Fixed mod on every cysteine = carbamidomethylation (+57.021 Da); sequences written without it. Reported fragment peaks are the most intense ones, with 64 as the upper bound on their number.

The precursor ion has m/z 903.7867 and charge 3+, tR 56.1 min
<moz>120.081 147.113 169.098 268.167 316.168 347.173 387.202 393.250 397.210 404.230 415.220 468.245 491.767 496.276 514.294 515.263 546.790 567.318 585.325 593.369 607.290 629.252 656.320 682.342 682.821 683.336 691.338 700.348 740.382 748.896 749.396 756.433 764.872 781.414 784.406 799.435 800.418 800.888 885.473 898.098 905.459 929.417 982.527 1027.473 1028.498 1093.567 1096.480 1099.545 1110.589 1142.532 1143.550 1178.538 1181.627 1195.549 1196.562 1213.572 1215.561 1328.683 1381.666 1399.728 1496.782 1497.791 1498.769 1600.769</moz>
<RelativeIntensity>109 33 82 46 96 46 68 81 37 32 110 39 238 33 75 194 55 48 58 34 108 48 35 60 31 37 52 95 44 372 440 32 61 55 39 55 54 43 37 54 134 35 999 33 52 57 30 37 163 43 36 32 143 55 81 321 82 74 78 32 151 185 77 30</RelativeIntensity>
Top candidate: VSVEVADVNDNAPAFAQPEYTVFVK (confident, 99%)
PTMs: none
Chemical formula: C123H185N29O40
Share of listed intensity explained: 81%
Observed mass: 2708.338 Da
Fragment ions: {"y1": 147.113, "y3": 393.250, "y5": 593.369, "y6": 756.433, "y7": 885.473, "y8": 982.527, "y8²⁺": 491.767, "y9": 1110.589, "y10": 1181.627, "y11": 1328.683, "y12": 1399.728, "y13": 1496.782, "y13²⁺": 748.896, "y14²⁺": 784.406, "b4": 415.220, "b5": 514.294, "b6": 585.325, "b7": 700.348, "b10": 1028.498, "b11": 1142.532, "b12": 1213.572, "b14": 1381.666, "y9-NH3": 1093.567, "y9-H2O²⁺": 546.790, "y13-NH3²⁺": 740.382, "b2-H2O": 169.098, "b3-H2O": 268.167, "b4-H2O": 397.210, "b5-H2O": 496.276, "b6-H2O": 567.318, "b7-H2O": 682.342, "b8-H2O": 781.414, "b12-H2O": 1195.549, "b12-NH3": 1196.562, "int(PAF)": 316.168, "int(FAQ)": 347.173, "int(APAF)": 387.202, "int(PAFAQ)": 515.263, "Imm-F": 120.081, "y13²⁺+i": 749.396, "y13+i": 1497.791}

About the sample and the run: The sample was prepared from Homo sapiens. The peptides result from digestion with trypsin. Tandem mass spectra were obtained by HCD.